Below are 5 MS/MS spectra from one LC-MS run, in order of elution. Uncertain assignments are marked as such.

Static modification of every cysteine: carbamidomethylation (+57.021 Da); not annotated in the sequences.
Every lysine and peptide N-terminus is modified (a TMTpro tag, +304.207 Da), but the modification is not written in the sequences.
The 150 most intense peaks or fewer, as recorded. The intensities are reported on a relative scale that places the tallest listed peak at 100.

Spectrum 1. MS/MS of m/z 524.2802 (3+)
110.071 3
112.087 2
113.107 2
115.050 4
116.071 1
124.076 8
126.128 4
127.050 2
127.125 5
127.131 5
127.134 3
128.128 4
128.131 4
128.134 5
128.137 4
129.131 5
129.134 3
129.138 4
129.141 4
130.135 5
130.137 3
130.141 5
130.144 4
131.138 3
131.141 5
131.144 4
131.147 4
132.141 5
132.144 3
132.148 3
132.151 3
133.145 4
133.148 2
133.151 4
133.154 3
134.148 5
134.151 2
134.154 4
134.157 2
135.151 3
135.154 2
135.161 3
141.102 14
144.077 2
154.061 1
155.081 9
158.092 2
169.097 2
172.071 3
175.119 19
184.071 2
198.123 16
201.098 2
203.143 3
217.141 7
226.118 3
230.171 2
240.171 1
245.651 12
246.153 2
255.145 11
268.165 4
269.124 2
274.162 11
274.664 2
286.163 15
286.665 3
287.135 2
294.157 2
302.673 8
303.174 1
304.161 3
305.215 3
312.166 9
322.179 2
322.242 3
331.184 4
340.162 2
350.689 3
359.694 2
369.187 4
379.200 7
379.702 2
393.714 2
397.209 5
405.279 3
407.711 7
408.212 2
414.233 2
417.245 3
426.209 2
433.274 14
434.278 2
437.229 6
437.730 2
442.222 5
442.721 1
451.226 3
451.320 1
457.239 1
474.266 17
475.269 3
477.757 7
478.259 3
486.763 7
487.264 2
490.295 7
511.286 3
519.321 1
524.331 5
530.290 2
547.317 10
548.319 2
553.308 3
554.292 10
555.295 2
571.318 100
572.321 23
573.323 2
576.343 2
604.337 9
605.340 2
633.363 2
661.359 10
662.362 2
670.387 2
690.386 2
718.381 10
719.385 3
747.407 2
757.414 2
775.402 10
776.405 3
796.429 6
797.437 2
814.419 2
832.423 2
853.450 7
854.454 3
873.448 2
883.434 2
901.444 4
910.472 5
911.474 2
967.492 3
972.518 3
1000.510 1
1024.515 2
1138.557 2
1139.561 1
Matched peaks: y1 175.119; y2 304.161; y3 417.245; y4 474.266; y5 571.318; y5++ 286.163; y6 670.387; y8 796.429; y9 853.450; y10 910.472; y11 967.492; y12 1024.515; y14 1138.557; b1 433.274; b2 490.295; b3 547.317; b4 604.337; b5 661.359; b6 718.381; b7 775.402; b8 832.423; b9 901.444; b10 1000.510; y1-NH3 158.092; y2-NH3 287.135; y4-NH3 457.239; y5-H2O 553.308; y5-NH3 554.292; b3-NH3 530.290; b8-H2O 814.419; b9-H2O 883.434; a1 405.279; a3 519.321; a4 576.343; a5 633.363; a6 690.386; a7 747.407; a9 873.448; a10 972.518; GG internal 115.050; GS[Dehydrated] internal 127.050; S[Dehydrated]V-CO internal 141.102; PG internal 155.081; S[Dehydrated]V internal 169.097; GGG internal 172.071; GGS[Dehydrated] internal 184.071; GS[Dehydrated]V internal 226.118; PGI internal 268.165; PGIE internal 397.209; R-NH3 immonium 112.087; intact tag 305.215; reporter ion 126.128; reporter ion 127.125; reporter ion 127.131; reporter ion 127.134; reporter ion 128.128; reporter ion 128.131; reporter ion 128.134; reporter ion 128.137; reporter ion 129.131; reporter ion 129.134; reporter ion 129.138; reporter ion 129.141; reporter ion 130.135; reporter ion 130.137; reporter ion 130.141; reporter ion 130.144; reporter ion 131.138; reporter ion 131.141; reporter ion 131.144; reporter ion 131.147; reporter ion 132.141; reporter ion 132.144; reporter ion 132.148; reporter ion 132.151; reporter ion 133.145; reporter ion 133.148; reporter ion 133.151; reporter ion 133.154; reporter ion 134.148; reporter ion 134.151; reporter ion 134.154; reporter ion 134.157; reporter ion 135.151; reporter ion 135.154; reporter ion 135.161; y5++ iso1 286.665; b1 iso1 434.278; y4 iso1 475.269; b3 iso1 548.319; y5-NH3 iso1 555.295; y5 iso1 572.321; y5 iso2 573.323; b4 iso1 605.340; b5 iso1 662.362; b6 iso1 719.385; b7 iso1 776.405; y8 iso1 797.437; y9 iso1 854.454; y10 iso1 911.474; y14 iso1 1139.561
Call: QGGGGGGGS[Dehydrated]VPGIER, probability 80%; or other, probability 20%

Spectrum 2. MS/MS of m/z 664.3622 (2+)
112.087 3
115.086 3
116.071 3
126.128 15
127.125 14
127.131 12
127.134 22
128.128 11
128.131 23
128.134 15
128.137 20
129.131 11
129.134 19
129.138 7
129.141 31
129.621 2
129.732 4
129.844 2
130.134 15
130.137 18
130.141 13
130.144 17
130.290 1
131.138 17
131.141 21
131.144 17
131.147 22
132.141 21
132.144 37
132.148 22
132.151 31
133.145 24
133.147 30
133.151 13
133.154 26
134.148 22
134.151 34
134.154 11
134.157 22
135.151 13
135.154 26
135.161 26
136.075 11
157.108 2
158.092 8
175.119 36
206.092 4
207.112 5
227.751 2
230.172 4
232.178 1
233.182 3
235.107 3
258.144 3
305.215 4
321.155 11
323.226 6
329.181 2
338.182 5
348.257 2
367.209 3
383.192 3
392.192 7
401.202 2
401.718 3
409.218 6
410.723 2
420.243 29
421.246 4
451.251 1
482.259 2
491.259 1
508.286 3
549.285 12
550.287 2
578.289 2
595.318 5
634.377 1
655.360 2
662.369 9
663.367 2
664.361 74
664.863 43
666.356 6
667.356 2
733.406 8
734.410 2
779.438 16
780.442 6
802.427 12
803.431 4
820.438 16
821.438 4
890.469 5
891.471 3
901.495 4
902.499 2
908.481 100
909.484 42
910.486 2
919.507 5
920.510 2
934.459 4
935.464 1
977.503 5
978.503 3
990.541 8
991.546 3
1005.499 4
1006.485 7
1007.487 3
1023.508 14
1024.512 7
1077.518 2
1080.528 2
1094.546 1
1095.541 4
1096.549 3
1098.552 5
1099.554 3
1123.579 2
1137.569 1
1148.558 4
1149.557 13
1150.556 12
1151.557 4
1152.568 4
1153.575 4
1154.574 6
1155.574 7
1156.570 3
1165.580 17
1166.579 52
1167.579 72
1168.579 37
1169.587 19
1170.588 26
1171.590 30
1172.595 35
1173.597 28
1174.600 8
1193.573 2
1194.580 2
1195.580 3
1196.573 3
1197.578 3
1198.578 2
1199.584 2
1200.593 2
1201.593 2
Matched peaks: y1 175.119; y2 338.182; y3 409.218; y4 508.286; y5 595.318; y6 666.356; y7 779.438; y8 908.481; b1 420.243; b2 549.285; b3 662.369; b4 733.406; b5 820.438; b6 919.507; b7 990.541; y1-H2O 157.108; y1-NH3 158.092; y2-NH3 321.155; y3-NH3 392.192; y4-NH3 491.259; y5-NH3 578.289; y8-H2O 890.469; b5-H2O 802.427; b6-H2O 901.495; a3 634.377; p-H2O++ 655.360; p++ 664.361; AY-CO internal 207.112; AY internal 235.107; ASV internal 258.144; ASVA internal 329.181; EIAS internal 401.202; R-NH3 immonium 112.087; Y immonium 136.075; intact tag 305.215; reporter ion 126.128; reporter ion 127.125; reporter ion 127.131; reporter ion 127.134; reporter ion 128.128; reporter ion 128.131; reporter ion 128.134; reporter ion 128.137; reporter ion 129.131; reporter ion 129.134; reporter ion 129.138; reporter ion 129.141; reporter ion 130.134; reporter ion 130.137; reporter ion 130.141; reporter ion 130.144; reporter ion 131.138; reporter ion 131.141; reporter ion 131.144; reporter ion 131.147; reporter ion 132.141; reporter ion 132.144; reporter ion 132.148; reporter ion 132.151; reporter ion 133.145; reporter ion 133.147; reporter ion 133.151; reporter ion 133.154; reporter ion 134.148; reporter ion 134.151; reporter ion 134.154; reporter ion 134.157; reporter ion 135.151; reporter ion 135.154; reporter ion 135.161; b1 iso1 421.246; b2 iso1 550.287; b3 iso1 663.367; p++ iso1 664.863; y6 iso1 667.356; b4 iso1 734.410; y7 iso1 780.442; b5-H2O iso1 803.431; b5 iso1 821.438; y8-H2O iso1 891.471; b6-H2O iso1 902.499; y8 iso1 909.484; y8 iso2 910.486; b6 iso1 920.510; b7 iso1 991.546
Call: N[Deamidated]EIASVAYR, probability 99%
Calculated monoisotopic mass: 1326.7104 Da
Order not shown by the fragments: none

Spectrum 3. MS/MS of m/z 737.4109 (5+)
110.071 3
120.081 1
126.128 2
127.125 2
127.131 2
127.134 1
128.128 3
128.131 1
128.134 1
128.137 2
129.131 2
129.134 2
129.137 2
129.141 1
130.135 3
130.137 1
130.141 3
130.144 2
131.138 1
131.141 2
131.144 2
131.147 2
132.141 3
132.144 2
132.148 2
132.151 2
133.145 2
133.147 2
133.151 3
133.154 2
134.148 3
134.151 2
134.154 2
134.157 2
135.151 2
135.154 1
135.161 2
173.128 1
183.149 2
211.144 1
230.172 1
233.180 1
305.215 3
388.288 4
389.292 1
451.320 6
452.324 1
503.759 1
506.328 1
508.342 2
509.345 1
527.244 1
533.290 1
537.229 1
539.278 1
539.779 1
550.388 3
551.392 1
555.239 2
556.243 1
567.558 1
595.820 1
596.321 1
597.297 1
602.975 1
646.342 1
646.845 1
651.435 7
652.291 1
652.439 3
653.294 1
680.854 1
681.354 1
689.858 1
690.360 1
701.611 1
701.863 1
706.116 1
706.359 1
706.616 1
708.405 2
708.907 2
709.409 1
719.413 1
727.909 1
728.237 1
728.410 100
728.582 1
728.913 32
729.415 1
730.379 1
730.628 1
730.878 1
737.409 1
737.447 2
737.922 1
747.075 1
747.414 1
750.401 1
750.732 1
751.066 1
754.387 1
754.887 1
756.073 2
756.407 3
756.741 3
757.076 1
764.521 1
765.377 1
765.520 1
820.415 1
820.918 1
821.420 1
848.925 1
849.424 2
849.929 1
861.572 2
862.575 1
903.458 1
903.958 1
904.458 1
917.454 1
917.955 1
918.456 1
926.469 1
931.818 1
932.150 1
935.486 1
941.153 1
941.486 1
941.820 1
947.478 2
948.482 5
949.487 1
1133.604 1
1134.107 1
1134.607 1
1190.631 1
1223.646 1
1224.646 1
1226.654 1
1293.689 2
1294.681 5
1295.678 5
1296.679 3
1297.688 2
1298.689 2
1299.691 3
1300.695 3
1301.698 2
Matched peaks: y1 451.320; y2 550.388; y3 651.435; y4 764.521; y5 861.572; y11++ 708.405; b6++ 503.759; b7++ 539.278; b8 1190.631; b8++ 595.820; b9++ 646.342; b10++ 689.858; b12++ 820.918; b13++ 849.424; b14++ 917.955; b15++ 1134.107; b15+++ 756.407; b21+++ 941.153; b10-H2O++ 680.854; b10-NH3++ 681.354; b11-H2O++ 754.387; b19-NH3++ 1294.681; PPGSSE internal 555.239; H immonium 110.071; F immonium 120.081; intact tag 305.215; reporter ion 126.128; reporter ion 127.125; reporter ion 127.131; reporter ion 127.134; reporter ion 128.128; reporter ion 128.131; reporter ion 128.134; reporter ion 128.137; reporter ion 129.131; reporter ion 129.134; reporter ion 129.137; reporter ion 129.141; reporter ion 130.135; reporter ion 130.137; reporter ion 130.141; reporter ion 130.144; reporter ion 131.138; reporter ion 131.141; reporter ion 131.144; reporter ion 131.147; reporter ion 132.141; reporter ion 132.144; reporter ion 132.148; reporter ion 132.151; reporter ion 133.145; reporter ion 133.147; reporter ion 133.151; reporter ion 133.154; reporter ion 134.148; reporter ion 134.151; reporter ion 134.154; reporter ion 134.157; reporter ion 135.151; reporter ion 135.154; reporter ion 135.161; y1 iso1 452.324; b7++ iso1 539.779; y2 iso1 551.392; PPGSSE internal iso1 556.243; b8++ iso1 596.321; b9++ iso1 646.845; y3 iso1 652.439; b10++ iso1 690.360; y11++ iso1 708.907; y11++ iso2 709.409; b11-H2O++ iso1 754.887; b15+++ iso1 756.741; b15+++ iso2 757.076; y4 iso1 765.520; b12++ iso1 821.420; b13++ iso1 849.929; y5 iso1 862.575; b14++ iso1 918.456; b21+++ iso1 941.486; b21+++ iso2 941.820; b15++ iso1 1134.607
Call: RSEAEEAITSFN[Deamidated]GHKPPGSSEPITVK via the M+1 peak, probability 55%; or RSEAEEAITSFNGHKPPGSSEPITVK via the M+2 peak, probability 35%

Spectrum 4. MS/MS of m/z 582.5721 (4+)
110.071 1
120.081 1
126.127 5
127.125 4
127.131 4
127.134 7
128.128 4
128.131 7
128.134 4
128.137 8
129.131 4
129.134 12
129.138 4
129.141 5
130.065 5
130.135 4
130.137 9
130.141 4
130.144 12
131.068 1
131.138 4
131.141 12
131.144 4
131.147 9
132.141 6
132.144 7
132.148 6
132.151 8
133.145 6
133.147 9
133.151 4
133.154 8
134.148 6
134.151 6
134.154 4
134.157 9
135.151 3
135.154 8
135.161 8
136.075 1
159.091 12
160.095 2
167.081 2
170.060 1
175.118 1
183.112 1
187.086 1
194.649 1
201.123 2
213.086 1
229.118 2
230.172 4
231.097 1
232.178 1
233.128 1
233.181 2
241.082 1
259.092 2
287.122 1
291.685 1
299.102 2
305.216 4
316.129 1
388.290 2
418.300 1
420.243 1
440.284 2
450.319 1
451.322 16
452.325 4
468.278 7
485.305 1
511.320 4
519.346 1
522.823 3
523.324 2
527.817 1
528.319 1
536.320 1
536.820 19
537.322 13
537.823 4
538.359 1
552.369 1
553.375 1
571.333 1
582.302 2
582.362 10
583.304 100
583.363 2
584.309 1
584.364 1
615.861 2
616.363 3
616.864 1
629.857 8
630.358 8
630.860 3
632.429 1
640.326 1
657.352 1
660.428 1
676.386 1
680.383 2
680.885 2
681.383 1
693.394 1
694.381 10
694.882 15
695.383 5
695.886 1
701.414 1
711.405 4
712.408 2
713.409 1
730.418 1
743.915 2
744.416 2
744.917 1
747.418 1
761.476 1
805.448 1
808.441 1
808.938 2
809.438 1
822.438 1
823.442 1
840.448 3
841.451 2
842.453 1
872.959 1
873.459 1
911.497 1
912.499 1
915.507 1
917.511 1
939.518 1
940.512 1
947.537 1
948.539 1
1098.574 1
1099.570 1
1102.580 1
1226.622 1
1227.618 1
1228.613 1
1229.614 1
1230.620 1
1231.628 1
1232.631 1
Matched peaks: y1 451.322; y2++ 291.685; y3 711.405; y4 840.448; y5 939.518; b1 468.278; b3 640.326; b4++ 536.820; b5++ 629.857; b6++ 694.381; b7++ 743.915; b8++ 808.441; b9++ 872.959; y3-H2O 693.394; y4-H2O 822.438; b4-H2O++ 527.817; a1 440.284; EV-CO internal 201.123; EV internal 229.118; EE-CO internal 231.097; EE-H2O internal 241.082; EE internal 259.092; WE internal 316.129; Y immonium 136.075; W immonium 159.091; intact tag 305.216; reporter ion 126.127; reporter ion 127.125; reporter ion 127.131; reporter ion 127.134; reporter ion 128.128; reporter ion 128.131; reporter ion 128.134; reporter ion 128.137; reporter ion 129.131; reporter ion 129.134; reporter ion 129.138; reporter ion 129.141; reporter ion 130.135; reporter ion 130.137; reporter ion 130.141; reporter ion 130.144; reporter ion 131.138; reporter ion 131.141; reporter ion 131.144; reporter ion 131.147; reporter ion 132.141; reporter ion 132.144; reporter ion 132.148; reporter ion 132.151; reporter ion 133.145; reporter ion 133.147; reporter ion 133.151; reporter ion 133.154; reporter ion 134.148; reporter ion 134.151; reporter ion 134.154; reporter ion 134.157; reporter ion 135.151; reporter ion 135.154; reporter ion 135.161; W immonium iso1 160.095; y1 iso1 452.325; b4-H2O++ iso1 528.319; b4++ iso1 537.322; b4++ iso2 537.823; b5++ iso1 630.358; b5++ iso2 630.860; b6++ iso1 694.882; b6++ iso2 695.383; b6++ iso3 695.886; y3 iso1 712.408; y3 iso2 713.409; b7++ iso1 744.416; b7++ iso2 744.917; b8++ iso1 808.938; b8++ iso2 809.438; y4-H2O iso1 823.442; y4 iso1 841.451; y4 iso2 842.453; b9++ iso1 873.459
Call: YDGKWEVEEMK via the M+1 peak, probability 99%
Calculated monoisotopic mass: 2325.2497 Da
Order not shown by the fragments: D2-G3

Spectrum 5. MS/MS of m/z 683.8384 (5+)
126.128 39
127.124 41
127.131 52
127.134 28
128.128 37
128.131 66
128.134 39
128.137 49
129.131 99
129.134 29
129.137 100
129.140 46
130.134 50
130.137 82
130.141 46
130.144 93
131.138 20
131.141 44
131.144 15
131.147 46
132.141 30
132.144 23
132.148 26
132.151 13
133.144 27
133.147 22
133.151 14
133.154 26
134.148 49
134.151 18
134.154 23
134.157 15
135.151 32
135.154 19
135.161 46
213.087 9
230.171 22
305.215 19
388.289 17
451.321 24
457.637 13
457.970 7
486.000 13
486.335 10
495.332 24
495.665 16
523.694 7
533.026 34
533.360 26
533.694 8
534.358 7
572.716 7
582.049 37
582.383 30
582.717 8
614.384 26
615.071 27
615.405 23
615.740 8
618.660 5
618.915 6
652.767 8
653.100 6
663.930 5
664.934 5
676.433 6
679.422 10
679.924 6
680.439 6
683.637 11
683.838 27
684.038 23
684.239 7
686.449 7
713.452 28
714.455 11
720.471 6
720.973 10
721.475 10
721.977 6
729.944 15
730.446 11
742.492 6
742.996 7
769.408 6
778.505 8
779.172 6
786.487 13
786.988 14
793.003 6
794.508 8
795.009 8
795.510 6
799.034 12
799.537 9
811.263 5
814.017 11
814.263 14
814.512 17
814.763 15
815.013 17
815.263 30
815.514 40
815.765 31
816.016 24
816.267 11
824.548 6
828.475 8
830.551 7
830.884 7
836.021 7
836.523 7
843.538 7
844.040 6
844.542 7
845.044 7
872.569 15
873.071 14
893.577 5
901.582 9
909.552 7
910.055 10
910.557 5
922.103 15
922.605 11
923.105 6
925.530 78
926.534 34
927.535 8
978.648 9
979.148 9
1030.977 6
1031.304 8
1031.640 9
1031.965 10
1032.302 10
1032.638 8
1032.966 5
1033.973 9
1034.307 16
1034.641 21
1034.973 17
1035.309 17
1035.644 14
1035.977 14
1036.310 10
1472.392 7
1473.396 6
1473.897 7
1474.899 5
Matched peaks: y1 451.321; y2 614.384; y3 713.452; y4 828.475; y5 925.530; y6++ 679.422; y7++ 729.944; y8++ 786.487; y9++ 836.021; y10++ 909.552; b2 824.548; b4+++ 457.637; b5++ 742.492; b5+++ 495.332; b6++ 799.034; b6+++ 533.026; b7++ 872.569; b7+++ 582.049; b8++ 922.103; b8+++ 615.071; b9++ 978.648; b9+++ 652.767; b10+++ 686.449; b11+++ 830.551; p^5 683.637; PD internal 213.087; TK internal 534.358; intact tag 305.215; reporter ion 126.128; reporter ion 127.124; reporter ion 127.131; reporter ion 127.134; reporter ion 128.128; reporter ion 128.131; reporter ion 128.134; reporter ion 128.137; reporter ion 129.131; reporter ion 129.134; reporter ion 129.137; reporter ion 129.140; reporter ion 130.134; reporter ion 130.137; reporter ion 130.141; reporter ion 130.144; reporter ion 131.138; reporter ion 131.141; reporter ion 131.144; reporter ion 131.147; reporter ion 132.141; reporter ion 132.144; reporter ion 132.148; reporter ion 132.151; reporter ion 133.144; reporter ion 133.147; reporter ion 133.151; reporter ion 133.154; reporter ion 134.148; reporter ion 134.151; reporter ion 134.154; reporter ion 134.157; reporter ion 135.151; reporter ion 135.154; reporter ion 135.161; b4+++ iso1 457.970; b5+++ iso1 495.665; b6+++ iso1 533.360; b6+++ iso2 533.694; b7+++ iso1 582.383; b7+++ iso2 582.717; b8+++ iso1 615.405; b8+++ iso2 615.740; b9+++ iso1 653.100; y6++ iso1 679.924; p^5 iso1 683.838; p^5 iso2 684.038; p^5 iso3 684.239; y3 iso1 714.455; y7++ iso1 730.446; b5++ iso1 742.996; y8++ iso1 786.988; b6++ iso1 799.537; b11+++ iso1 830.884; y9++ iso1 836.523; b7++ iso1 873.071; y10++ iso1 910.055; y10++ iso2 910.557; b8++ iso1 922.605; b8++ iso2 923.105; y5 iso1 926.534; y5 iso2 927.535; b9++ iso1 979.148
Call: KSKNILFVITKPDVYK via the M+1 peak, probability 99%
Calculated monoisotopic mass: 3413.1493 Da
Order not shown by the fragments: K1-S2, K3-N4

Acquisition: The sample comes from Homo sapiens. Experimental condition: material: cells. Proteins were digested with trypsin. These are HCD spectra.